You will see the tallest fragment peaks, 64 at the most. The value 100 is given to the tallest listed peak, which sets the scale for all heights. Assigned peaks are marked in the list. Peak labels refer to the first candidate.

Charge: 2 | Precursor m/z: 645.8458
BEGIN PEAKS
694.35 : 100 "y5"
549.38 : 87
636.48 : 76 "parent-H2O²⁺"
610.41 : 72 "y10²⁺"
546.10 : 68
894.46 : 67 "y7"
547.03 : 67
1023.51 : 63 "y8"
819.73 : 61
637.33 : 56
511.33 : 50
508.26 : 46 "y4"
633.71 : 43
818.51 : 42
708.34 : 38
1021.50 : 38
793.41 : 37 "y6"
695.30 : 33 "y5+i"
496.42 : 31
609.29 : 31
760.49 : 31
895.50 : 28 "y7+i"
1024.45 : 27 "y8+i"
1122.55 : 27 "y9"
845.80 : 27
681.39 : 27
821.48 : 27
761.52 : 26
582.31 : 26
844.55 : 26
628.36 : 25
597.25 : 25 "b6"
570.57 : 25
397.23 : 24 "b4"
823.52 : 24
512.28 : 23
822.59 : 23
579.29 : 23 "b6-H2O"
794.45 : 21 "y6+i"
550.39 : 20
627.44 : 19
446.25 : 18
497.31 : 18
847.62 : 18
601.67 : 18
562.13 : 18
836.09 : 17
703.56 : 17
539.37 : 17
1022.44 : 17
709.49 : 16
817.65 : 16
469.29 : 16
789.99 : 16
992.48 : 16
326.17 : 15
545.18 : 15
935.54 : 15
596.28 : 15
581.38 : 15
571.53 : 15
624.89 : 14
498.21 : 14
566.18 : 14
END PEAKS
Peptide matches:
  APVETVWSFVR (confidence 99%)
Molecular formula: C61H91N15O16
Residues the ladder does not order: S8-R11

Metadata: Species of origin: Ceratopteris richardii. Sample conditions: run type: fraction series; material: frond extract; extract: native extract, size exclusion chromatography. Digestion: trypsin. The instrument was Orbitrap Fusion. Expect fragment mass errors of up to 0.5 m/z.